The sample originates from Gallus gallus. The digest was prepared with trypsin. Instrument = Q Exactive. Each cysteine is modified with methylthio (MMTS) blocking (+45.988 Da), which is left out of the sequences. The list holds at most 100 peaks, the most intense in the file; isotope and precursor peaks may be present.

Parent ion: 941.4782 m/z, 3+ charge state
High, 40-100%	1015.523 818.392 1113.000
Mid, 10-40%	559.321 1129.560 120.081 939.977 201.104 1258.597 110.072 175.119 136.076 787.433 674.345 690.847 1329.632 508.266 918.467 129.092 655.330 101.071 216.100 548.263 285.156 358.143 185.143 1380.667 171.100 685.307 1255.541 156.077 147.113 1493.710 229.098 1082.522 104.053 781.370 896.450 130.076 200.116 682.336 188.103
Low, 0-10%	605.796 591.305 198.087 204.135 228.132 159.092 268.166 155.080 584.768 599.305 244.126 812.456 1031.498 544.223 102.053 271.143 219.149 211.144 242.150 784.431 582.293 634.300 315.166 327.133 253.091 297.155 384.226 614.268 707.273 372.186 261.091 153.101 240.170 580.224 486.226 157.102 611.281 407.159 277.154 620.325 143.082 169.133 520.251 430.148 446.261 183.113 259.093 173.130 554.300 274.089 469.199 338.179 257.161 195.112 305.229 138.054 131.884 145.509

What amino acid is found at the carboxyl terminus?
Arginine, R.

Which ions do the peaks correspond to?
175.119 is y1 | 559.321 is y5 | 674.345 is y6 | 787.433 is y7 | 918.467 is y8 | 1015.523 is y9 | 508.266 is y9(2+) | 1129.560 is y10 | 1258.597 is y11 | 1329.632 is y12 | 285.156 is b3 | 1082.522 is b10 | 591.305 is b11(2+) | 655.330 is b12(2+) | 1380.667 is b13 | 690.847 is b13(2+) | 153.101 is b2-H2O | 582.293 is b11-H2O(2+) | 682.336 is b13-NH3(2+) | 257.161 is a3 | 201.104 is PM-CO internal | 228.132 is VQ internal | 229.098 is PM internal | 384.226 is QALA internal | 101.071 is Imm-Q | 104.053 is Imm-M | 110.072 is Imm-H | 136.076 is Imm-Y

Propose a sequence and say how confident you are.
1) LGNPSEYAHLVQALAENPMIN[Deamidated]GEVVR [99%]

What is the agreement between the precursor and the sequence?
By calculation the m/z is 941.4762, which means an error of +2.1 ppm.

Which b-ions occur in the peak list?
b3, b10, b11, b12 and b13.

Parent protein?
3-hydroxyacyl-CoA dehydrogenase type-2 (HSD17B10, A0A8V0X2T8), residues 387 to 412.

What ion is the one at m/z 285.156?
m/z 285.156: b3, the first 3 residues (LGN), charge 1+.